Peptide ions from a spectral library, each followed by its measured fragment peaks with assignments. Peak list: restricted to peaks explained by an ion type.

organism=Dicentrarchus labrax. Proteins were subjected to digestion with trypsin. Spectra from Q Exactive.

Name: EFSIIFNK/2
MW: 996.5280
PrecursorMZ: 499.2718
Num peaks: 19
84.04 63 imm. E-H2O
84.08 107 imm. K-NH3
86.10 999 imm. L/I
102.06 54 a1
120.08 317 imm. F
129.10 218 y1-H2O
130.09 66 y1-NH3
147.11 142 y1
173.13 148 internal-SI-CO
201.12 550 internal-SI
244.13 47 y2-NH3
249.12 200 a2
259.11 51 b2-H2O
261.16 205 y2
262.12 44 internal-FN
346.14 52 b3-H2O
408.22 219 y3
521.31 197 y4
721.42 40 y6
Est. probability: 99%

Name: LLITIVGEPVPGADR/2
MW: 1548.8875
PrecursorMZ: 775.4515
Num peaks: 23
175.12 233 y1
187.14 89 internal-IT-CO
197.13 99 internal-PV
199.18 336 a2
215.14 160 internal-IT
227.18 526 b2
310.21 361 internal-LIT-H2O
328.22 191 internal-LIT
340.26 80 b3
341.15 52 internal-PGAD
423.30 480 b4-H2O
427.29 111 internal-ITIV
441.31 240 b4
498.23 100 y5-NH3
515.26 295 y5
536.38 118 b5-H2O
711.38 843 y7
822.41 50 y8-H2O
840.42 165 y8
897.44 999 y9
996.51 822 y10
1109.60 159 y11
1210.64 229 y12
Est. probability: 99%

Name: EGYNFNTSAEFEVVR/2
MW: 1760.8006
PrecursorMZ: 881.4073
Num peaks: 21
136.08 999 imm. Y
175.12 280 y1
187.07 275 b2
216.10 163 internal-NT
262.12 205 internal-NF
274.19 118 y2
278.11 252 internal-YN
373.26 186 y3
446.17 118 b4-H2O
502.30 159 y4
593.24 220 b5-H2O
649.37 299 y5
778.41 332 y6
849.45 403 y7
936.48 771 y8
1019.52 107 y9-H2O
1037.53 920 y9
1134.55 281 y10-NH3
1151.57 855 y10
1298.63 365 y11
1412.68 123 y12
Est. probability: 99%

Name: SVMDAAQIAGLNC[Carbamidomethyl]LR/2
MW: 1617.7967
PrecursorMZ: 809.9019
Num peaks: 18
157.13 139 internal-IA-CO
159.11 358 a2
175.12 298 y1
185.13 178 internal-IA
187.11 288 b2
247.07 155 internal-MD
258.11 76 internal-DAA
318.11 177 internal-MDA
486.20 168 b5-H2O
557.24 86 b6-H2O
562.28 144 y4
732.38 621 y6
803.42 999 y7
916.50 486 y8
1027.54 94 y9-NH3
1044.56 404 y9
1115.60 261 y10
1301.67 132 y12
Est. probability: 99%

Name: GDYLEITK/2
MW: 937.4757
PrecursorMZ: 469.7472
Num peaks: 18
84.08 117 imm. K-NH3
86.10 999 imm. L/I
88.04 50 imm. D
129.10 135 y1-H2O
130.09 99 y1-NH3
136.08 653 imm. Y
145.06 69 a2
147.11 151 y1
173.06 95 b2
243.13 75 internal-LE
248.16 135 y2
251.10 763 internal-DY-CO
279.10 252 internal-DY
336.12 44 b3
361.24 50 y3
406.20 64 internal-YLE
490.29 146 y4
603.37 133 y5
Est. probability: 99%

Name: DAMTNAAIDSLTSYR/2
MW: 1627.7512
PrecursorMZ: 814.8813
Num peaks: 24
136.08 545 imm. Y
159.08 145 a2
175.12 288 y1
185.13 93 internal-AI
187.07 257 b2
216.10 170 internal-TN
233.09 101 internal-MT
287.13 135 internal-TNA
318.11 179 b3
401.15 115 b4-H2O
419.16 105 b4
425.21 165 y3
526.26 177 y4
587.21 96 b6-NH3
604.24 140 b6
639.35 107 y5
726.38 617 y6
841.40 880 y7
954.49 760 y8
1025.52 999 y9
1096.56 582 y10
1193.58 94 y11-NH3
1210.60 466 y11
1311.66 214 y12
Est. probability: 99%